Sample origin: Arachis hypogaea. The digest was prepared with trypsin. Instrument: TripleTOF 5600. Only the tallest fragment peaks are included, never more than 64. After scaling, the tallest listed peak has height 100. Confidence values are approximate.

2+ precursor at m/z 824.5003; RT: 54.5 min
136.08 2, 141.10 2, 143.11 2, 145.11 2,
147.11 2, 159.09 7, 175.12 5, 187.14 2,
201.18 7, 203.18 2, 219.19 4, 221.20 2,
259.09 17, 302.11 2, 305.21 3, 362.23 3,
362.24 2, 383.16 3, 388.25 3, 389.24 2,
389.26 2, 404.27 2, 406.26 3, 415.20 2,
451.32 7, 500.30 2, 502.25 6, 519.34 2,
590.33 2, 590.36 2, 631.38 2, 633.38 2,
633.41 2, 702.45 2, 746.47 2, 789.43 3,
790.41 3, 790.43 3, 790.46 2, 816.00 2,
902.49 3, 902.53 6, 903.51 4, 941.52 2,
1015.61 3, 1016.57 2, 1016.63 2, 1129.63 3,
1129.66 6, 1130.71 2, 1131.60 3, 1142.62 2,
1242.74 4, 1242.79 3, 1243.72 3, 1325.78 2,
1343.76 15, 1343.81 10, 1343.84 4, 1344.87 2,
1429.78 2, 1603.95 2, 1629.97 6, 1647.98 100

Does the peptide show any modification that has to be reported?
Yes (an iTRAQ 8-plex tag on the N-terminus).

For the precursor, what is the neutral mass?
That works out to 1646.986 Da: (m/z − 1.00728) × 2.

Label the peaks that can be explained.
y1 at 175.12; tag ion at 305.21; b1 at 406.26; b2 at 519.34; y5 at 631.38; b3 at 633.38; b4 at 746.47; y8 at 902.53; y9 at 1015.61; y10 at 1129.66; b8 at 1130.71; y11 at 1242.74; b10-NH3 at 1343.76

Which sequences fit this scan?
(+304.21)-TINLLSALETIR (confidence 99%)

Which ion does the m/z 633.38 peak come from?
The annotation at m/z 633.38 is b3, which stands for the first 3 residues (TIN), charge 1+.

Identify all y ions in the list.
y1, y5, y8, y9, y10 and y11.